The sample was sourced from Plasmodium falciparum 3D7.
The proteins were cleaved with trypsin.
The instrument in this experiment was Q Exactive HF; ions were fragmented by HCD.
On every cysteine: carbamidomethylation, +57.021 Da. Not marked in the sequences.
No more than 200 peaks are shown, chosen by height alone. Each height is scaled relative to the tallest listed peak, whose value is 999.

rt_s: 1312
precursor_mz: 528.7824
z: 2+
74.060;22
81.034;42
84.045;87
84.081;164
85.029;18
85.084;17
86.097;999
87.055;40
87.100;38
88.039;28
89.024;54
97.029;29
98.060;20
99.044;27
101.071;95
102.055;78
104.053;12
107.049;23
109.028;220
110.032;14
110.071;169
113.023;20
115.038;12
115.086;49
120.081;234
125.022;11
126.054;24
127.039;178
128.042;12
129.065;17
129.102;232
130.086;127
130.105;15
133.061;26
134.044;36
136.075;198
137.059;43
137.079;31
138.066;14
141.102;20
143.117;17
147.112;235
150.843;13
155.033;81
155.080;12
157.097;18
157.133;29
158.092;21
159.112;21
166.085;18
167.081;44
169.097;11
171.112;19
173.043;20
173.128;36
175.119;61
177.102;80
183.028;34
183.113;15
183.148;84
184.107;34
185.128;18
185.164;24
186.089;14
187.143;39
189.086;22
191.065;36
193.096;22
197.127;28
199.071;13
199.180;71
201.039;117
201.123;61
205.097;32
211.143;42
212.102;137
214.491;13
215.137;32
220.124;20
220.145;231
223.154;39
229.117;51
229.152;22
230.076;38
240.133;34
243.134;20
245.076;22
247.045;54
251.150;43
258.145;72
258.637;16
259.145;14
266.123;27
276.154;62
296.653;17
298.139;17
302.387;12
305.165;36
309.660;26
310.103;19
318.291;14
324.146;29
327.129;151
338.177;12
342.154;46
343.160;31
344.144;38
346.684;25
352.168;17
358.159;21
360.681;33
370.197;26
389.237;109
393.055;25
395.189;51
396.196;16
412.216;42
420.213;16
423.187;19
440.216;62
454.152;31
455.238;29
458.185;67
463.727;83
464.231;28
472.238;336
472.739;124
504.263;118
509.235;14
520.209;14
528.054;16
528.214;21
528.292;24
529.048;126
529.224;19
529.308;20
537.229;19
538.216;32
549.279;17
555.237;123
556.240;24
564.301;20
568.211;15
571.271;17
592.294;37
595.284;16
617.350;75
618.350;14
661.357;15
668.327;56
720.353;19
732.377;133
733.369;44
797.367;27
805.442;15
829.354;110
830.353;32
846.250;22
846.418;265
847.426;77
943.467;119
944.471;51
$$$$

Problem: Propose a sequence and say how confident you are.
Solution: IPNDIDLEK - near certain

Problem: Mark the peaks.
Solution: 84.045 = immonium E-H2O, 84.081 = immonium K-NH3, 85.084 = immonium K-NH3 M+1, 86.097 = immonium L/I, 87.055 = immonium N, 87.100 = immonium L/I M+1, 88.039 = immonium D, 102.055 = immonium E, 129.102 = y1-H2O, 130.086 = y1-NH3, 130.105 = y1-H2O M+1, 147.112 = y1, 183.148 = a2, 211.143 = b2, 258.145 = y2-H2O, 259.145 = y2-H2O M+1, 276.154 = y2, 327.129 = int(PND), 343.160 = int(NDI), 344.144 = int(DID), 358.159 = int(DLE), 389.237 = y3, 412.216 = a4, 423.187 = b4-NH3, 440.216 = b4, 458.185 = int(NDID), 463.727 = y8-NH3++, 464.231 = y8-NH3++ M+1, 472.238 = y8++, 472.739 = y8++ M+1, 504.263 = y4, 555.237 = int(PNDID), 556.240 = int(PNDID) M+1, 617.350 = y5, 618.350 = y5 M+1, 668.327 = b6, 732.377 = y6, 846.418 = y7, 847.426 = y7 M+1, 943.467 = y8, 944.471 = y8 M+1

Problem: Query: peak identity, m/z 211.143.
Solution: The peak at m/z 211.143 is the ion b2, which here means the first 2 residues (IP), charge 1+.